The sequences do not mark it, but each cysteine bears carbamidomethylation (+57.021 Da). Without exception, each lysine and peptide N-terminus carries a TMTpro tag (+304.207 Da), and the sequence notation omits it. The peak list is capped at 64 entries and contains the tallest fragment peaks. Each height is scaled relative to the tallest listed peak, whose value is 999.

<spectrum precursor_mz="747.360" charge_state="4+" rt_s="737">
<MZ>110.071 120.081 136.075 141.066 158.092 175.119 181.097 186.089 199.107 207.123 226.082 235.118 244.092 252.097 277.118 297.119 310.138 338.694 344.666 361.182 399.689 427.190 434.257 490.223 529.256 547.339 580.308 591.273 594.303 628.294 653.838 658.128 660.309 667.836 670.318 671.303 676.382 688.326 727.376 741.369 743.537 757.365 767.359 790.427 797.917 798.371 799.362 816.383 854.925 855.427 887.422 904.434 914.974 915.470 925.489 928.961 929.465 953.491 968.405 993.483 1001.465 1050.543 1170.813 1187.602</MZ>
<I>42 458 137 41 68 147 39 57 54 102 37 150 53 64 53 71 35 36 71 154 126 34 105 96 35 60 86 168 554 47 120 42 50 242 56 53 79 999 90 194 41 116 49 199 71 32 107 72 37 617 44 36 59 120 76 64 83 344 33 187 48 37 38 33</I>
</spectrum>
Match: EIENYPHFFLDFENAQPTEGER
Estimated confidence: 99%
Mods: only the fixed ones
Matched intensity: 85%
Backbone bonds with an ion: 20 of 21
Protein match: CYFIP-related Rac1 interactor A (CYRIA, Q9H0Q0)
Position in protein: 11-32
Organism: Homo sapiens
Neutral mass: 2985.411 Da
Peaks accounted for: immonium H at 110.07, immonium F at 120.08, immonium Y at 136.08, y1-NH3 at 158.09, y1 at 175.12, y3++ at 181.10, internal NA at 186.09, internal PT at 199.11, internal PH-CO at 207.12, internal EN-H2O at 226.08, internal PH at 235.12, internal EN at 244.09, internal FE at 277.12, y6++ at 344.67, y3 at 361.18, y7-H2O++ at 399.69, b1 at 434.26, y4 at 490.22, internal PHFF at 529.26, b2 at 547.34, y5 at 591.27, b7++ at 594.30, b8++ at 667.84, y6-H2O at 670.32, y6-NH3 at 671.30, b3 at 676.38, y6 at 688.33, b9++ at 741.37, internal PHFFLD at 757.37, b4 at 790.43, b10++ at 797.92, y7-H2O at 798.37, y7-NH3 at 799.36, y7 at 816.38, b11++ at 855.43, y8 at 887.42, a5 at 925.49, b12++ at 928.96, b12++ isotope at 929.47, b5 at 953.49, b13++ at 993.48, y9 at 1001.47, b6 at 1050.54, b7 at 1187.60

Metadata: The specimen is from Homo sapiens. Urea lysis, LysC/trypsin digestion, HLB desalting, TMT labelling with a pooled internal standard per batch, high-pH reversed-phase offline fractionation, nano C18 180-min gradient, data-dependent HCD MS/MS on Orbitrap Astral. Sample conditions: run type: fraction series; material: spinal cord tissue; extract: high-pH reversed-phase peptide fraction; fraction: 62. Digestion: trypsin. Run on Orbitrap Astral, fragmented with HCD.